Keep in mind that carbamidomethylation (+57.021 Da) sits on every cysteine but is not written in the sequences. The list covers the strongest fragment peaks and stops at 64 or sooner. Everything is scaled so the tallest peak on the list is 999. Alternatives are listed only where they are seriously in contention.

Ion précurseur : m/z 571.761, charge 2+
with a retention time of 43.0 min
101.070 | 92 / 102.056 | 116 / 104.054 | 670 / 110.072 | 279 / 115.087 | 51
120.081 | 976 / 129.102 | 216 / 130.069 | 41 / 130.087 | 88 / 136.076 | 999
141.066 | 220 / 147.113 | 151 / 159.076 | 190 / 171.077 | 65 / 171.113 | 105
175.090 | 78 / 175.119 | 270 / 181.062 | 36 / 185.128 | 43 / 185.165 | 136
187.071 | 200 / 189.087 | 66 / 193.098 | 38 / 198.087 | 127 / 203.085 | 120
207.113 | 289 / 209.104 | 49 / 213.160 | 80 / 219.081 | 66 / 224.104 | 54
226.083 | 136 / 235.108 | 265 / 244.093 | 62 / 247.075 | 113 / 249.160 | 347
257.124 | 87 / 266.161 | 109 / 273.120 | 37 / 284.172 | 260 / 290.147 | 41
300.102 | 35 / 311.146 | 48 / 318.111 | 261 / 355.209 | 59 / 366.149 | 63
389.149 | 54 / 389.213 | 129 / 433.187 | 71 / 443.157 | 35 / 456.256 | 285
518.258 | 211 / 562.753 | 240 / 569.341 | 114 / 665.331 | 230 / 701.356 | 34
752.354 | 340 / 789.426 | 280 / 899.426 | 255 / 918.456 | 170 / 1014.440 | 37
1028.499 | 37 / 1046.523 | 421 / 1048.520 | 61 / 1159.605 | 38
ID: QDFSFEVDR
Confidence: 99%
Other contenders: none
Formula: C50H71N13O18 | Calculated mass: 1141.5040 Da | Share of listed intensity explained: 29% | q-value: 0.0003 | Protein match: Beta sliding clamp (dnaN, S5ZL25) | Measured neutral mass: 1141.507 Da | Order not fixed by the main ion series: Q1-D2
Labelled peaks:
101.070 | 92 [a1] / 102.056 | 116 [imm(E)] / 104.054 | 670 [?] / 110.072 | 279 [?] / 115.087 | 51 [?]
120.081 | 976 [imm(F)] / 129.102 | 216 [?] / 130.069 | 41 [?] / 130.087 | 88 [?] / 136.076 | 999 [?]
141.066 | 220 [?] / 147.113 | 151 [?] / 159.076 | 190 [?] / 171.077 | 65 [?] / 171.113 | 105 [?]
175.090 | 78 [?] / 175.119 | 270 [y1] / 181.062 | 36 [?] / 185.128 | 43 [?] / 185.165 | 136 [?]
187.071 | 200 [?] / 189.087 | 66 [?] / 193.098 | 38 [?] / 198.087 | 127 [?] / 203.085 | 120 [?]
207.113 | 289 [?] / 209.104 | 49 [?] / 213.160 | 80 [?] / 219.081 | 66 [?] / 224.104 | 54 [?]
226.083 | 136 [b2-18] / 235.108 | 265 [?] / 244.093 | 62 [b2] / 247.075 | 113 [?] / 249.160 | 347 [?]
257.124 | 87 [?] / 266.161 | 109 [?] / 273.120 | 37 [y2-17] / 284.172 | 260 [?] / 290.147 | 41 [y2]
300.102 | 35 [?] / 311.146 | 48 [?] / 318.111 | 261 [?] / 355.209 | 59 [?] / 366.149 | 63 [?]
389.149 | 54 [?] / 389.213 | 129 [y3] / 433.187 | 71 [?] / 443.157 | 35 [?] / 456.256 | 285 [?]
518.258 | 211 [y4] / 562.753 | 240 [precursor-18^2] / 569.341 | 114 [?] / 665.331 | 230 [y5] / 701.356 | 34 [?]
752.354 | 340 [y6] / 789.426 | 280 [?] / 899.426 | 255 [y7] / 918.456 | 170 [?] / 1014.440 | 37 [?]
1028.499 | 37 [?] / 1046.523 | 421 [?] / 1048.520 | 61 [?] / 1159.605 | 38 [?]
Further peaks fit a co-eluting peptide: ADMAYIGAEGYITAHK (3+, m/z 570.95): y1 147.113, b2 187.071, y2 284.172, b3 318.111, y3 355.209, b4 389.149, y4 456.256, y5 569.341, y7 789.426, y10 1046.523, y11 1159.605

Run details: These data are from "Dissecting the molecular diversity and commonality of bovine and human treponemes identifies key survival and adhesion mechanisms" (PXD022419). Recorded for this sample: organism: Treponema pedis; material: cell pellet. Digestion was done with trypsin. Which instrument? Q Exactive.